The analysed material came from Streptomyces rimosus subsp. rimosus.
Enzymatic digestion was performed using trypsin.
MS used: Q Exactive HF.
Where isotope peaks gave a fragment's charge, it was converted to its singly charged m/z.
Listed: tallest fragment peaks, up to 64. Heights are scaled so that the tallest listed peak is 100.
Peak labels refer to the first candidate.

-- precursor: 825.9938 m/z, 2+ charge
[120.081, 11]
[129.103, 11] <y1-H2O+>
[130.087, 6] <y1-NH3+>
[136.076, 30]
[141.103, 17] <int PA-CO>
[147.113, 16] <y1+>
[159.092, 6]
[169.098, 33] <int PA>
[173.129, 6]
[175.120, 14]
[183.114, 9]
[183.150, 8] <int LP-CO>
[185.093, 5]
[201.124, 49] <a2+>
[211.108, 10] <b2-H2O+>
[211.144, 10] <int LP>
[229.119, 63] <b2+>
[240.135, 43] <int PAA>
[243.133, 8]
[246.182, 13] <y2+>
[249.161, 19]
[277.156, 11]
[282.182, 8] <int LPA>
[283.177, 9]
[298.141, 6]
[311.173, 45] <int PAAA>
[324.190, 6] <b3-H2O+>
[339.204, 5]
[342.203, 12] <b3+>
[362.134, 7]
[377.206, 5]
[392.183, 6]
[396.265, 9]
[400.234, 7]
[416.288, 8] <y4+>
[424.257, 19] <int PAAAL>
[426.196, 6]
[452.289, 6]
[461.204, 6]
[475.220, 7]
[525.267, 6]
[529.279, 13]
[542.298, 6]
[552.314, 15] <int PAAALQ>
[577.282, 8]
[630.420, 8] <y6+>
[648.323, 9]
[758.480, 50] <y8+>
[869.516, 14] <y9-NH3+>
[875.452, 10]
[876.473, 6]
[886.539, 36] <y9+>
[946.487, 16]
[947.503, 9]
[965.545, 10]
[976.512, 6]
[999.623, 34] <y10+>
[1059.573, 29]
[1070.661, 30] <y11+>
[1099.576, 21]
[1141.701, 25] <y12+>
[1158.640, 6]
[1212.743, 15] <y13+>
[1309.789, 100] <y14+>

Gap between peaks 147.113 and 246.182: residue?
The two peaks differ by 99.069; this matches valine (V), residue mass 99.068.

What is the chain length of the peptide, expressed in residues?
Residues: 17.

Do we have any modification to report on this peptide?
No.

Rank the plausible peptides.
EVLPAAALQGATLAVVK
Probability: 99%

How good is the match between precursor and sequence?
Taking 825.9931 as the calculated m/z, the error equals +0.9 ppm.

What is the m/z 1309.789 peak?
The peak at m/z 1309.789 comes from y14+, that is, the last 14 residues (PAAALQGATLAVVK), charge 1+.